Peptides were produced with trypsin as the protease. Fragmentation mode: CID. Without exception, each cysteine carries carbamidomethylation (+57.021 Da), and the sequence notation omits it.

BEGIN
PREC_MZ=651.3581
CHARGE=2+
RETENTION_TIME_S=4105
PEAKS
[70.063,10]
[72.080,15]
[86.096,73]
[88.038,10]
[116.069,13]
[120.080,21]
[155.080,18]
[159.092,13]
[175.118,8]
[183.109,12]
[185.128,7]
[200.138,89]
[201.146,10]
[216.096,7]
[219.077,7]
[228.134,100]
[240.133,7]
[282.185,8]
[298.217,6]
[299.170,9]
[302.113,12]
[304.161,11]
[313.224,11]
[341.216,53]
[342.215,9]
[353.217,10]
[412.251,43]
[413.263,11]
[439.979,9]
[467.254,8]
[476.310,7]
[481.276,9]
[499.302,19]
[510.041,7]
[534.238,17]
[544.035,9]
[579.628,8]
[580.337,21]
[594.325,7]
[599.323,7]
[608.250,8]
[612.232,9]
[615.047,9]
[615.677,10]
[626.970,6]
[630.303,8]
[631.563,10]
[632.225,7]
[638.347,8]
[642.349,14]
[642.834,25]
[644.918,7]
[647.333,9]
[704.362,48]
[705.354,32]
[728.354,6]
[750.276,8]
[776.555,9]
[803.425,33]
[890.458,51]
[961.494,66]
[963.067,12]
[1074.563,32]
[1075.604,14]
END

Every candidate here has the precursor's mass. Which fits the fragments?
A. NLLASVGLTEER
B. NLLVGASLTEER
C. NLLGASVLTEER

A
Tally of matched b and y ions: 12 for A, 8 for B and 8 for C.

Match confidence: 99%
Interpreted peaks:
imm(V)	72.080
imm(L/I)	86.096
y1	175.118
internal-LA	185.128
a2	200.138
b2	228.134
y2	304.161
a3	313.224
b3	341.216
b4	412.251
b5-H2O	481.276
b6-H2O	580.337
y11^2	594.325
y5-NH3	630.303
b7-NH3	638.347
prec-H2O^2	642.349
prec-NH3^2	642.834
y5	647.333
y6	704.362
y7	803.425
y8	890.458
y9	961.494
y10	1074.563